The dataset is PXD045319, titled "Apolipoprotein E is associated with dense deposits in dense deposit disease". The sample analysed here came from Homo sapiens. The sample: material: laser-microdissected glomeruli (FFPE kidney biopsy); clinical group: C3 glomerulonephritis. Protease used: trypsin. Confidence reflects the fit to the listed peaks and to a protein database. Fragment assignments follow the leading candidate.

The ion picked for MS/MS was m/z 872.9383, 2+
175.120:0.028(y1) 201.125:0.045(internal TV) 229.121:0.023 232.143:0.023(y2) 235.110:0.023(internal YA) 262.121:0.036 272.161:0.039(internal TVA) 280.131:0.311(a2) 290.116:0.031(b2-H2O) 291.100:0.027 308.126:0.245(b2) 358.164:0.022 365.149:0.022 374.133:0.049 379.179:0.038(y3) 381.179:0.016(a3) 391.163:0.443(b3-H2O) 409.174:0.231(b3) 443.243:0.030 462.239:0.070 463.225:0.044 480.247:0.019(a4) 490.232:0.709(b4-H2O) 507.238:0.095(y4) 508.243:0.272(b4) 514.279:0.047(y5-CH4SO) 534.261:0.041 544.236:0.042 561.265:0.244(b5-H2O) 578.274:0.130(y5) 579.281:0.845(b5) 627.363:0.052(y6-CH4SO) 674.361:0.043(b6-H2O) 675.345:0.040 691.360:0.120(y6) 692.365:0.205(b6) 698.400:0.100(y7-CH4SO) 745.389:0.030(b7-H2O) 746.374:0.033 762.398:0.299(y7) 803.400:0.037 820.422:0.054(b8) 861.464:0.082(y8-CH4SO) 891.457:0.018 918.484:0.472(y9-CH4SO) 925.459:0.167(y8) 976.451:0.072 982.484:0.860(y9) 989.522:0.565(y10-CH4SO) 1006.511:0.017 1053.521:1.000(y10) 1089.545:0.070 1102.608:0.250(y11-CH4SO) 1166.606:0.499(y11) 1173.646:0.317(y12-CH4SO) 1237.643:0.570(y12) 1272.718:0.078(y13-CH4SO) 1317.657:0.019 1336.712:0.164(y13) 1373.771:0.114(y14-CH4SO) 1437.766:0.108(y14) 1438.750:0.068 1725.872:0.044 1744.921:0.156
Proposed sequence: [Carbamidomethyl]-SYTVAIAGYALAQM[Oxidation]GR
ID confidence: tentative
Measured neutral mass: 1743.862 Da